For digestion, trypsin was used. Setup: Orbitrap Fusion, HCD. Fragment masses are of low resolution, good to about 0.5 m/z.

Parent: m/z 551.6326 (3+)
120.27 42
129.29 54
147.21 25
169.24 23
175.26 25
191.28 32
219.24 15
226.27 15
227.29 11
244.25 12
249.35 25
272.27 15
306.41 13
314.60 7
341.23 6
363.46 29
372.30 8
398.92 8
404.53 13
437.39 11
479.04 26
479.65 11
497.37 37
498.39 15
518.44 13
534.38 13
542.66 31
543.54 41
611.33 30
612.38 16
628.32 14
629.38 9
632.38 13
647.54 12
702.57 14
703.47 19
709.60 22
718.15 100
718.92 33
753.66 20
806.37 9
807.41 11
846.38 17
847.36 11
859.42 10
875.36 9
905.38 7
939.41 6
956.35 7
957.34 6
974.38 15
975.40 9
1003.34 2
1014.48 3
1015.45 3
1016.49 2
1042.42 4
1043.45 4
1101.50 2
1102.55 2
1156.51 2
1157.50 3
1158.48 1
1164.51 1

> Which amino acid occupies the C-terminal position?
Arginine (R).

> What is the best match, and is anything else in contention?
- FAPSRGTEPVNPKPR: highly likely, 95%

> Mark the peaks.
120.27 → Imm-F
175.26 → y1
191.28 → a2
219.24 → b2
249.35 → y4++
272.27 → y2
306.41 → y5++
404.53 → y7++
497.37 → y4
498.39 → y4 isotope
611.33 → y5
718.15 → y13++
753.66 → y14++
807.41 → y7
846.38 → b8
847.36 → b8 isotope
1042.42 → b10
1156.51 → b11

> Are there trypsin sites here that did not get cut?
The missed-cleavage count is 1, with no cut after R5.

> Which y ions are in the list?
y1, y2, y4, y5, y7, y13 and y14.

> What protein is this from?
acetyl-CoA carboxylase (LOC108715603, A0A1L8HZX3), residues 107 to 121.

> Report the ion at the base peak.
The peak at m/z 718.15 comes from y13++, that is, the last 13 residues (PSRGTEPVNPKPR), charge 2+.